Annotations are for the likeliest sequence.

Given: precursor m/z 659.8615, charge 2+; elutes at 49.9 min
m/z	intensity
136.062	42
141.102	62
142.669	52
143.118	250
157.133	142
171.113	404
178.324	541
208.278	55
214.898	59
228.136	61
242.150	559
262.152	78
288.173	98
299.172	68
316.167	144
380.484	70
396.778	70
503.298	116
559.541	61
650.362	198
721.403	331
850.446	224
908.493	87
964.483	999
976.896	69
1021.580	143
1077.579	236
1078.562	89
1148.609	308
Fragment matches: 262.152 y2 +SR, 503.298 y4 +QI, 650.362 y5 +F, 721.403 y6 +A, 850.446 y7 +E, 964.483 y8 +N, 1077.579 y9 +I, 1148.609 y10 +A, 171.113 b2 +AV, 242.150 b3 +A, 143.118 a2, 228.136 internal IN, 299.172 internal AIN
ID: AVAINEAFQISR (confidence 0.99)
Elemental formula: C58H95N17O18; Theoretical neutral mass: 1317.7041 Da; Explained intensity: 68%; Order not shown by the fragments: A1-V2, Q9-I10, S11-R12

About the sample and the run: Experimental condition: organism: Arabidopsis thaliana; material: recombinant DMC1 protein purified from Escherichia coli; treatment: in vitro ubiquitination assay. Digestion protease: trypsin. Recorded on Orbitrap Fusion Lumos.